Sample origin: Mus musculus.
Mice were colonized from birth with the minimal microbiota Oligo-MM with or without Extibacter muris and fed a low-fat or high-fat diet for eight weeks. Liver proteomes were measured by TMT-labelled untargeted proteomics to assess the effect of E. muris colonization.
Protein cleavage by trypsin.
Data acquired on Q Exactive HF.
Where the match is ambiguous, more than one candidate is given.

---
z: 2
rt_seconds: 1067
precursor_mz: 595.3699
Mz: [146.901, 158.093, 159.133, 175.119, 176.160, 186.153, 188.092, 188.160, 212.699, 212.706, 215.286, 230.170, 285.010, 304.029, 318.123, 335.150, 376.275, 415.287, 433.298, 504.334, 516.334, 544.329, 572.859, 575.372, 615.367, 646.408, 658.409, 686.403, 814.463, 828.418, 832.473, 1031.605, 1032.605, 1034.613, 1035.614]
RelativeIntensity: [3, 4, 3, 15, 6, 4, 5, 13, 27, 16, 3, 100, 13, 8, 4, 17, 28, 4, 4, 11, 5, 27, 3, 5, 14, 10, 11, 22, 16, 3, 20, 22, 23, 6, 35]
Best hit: [TMT6plex]-KGEAAQK[TMT6plex] - 0.65 / K[TMT6plex]GEAAQK[TMT6plex] - 0.25
From protein: Ribosome-binding protein 1 (Rrbp1, Q99PL5) | Organism: Mus musculus
Fragment matches (best match): tag ion (230.170), y1+ (376.275), b2+ (415.287), y2+ (504.334), a3+ (516.334), b3+ (544.329), y3+ (575.372), b4+ (615.367), y4+ (646.408), a5+ (658.409), b5+ (686.403), b6+ (814.463), y6+ (832.473)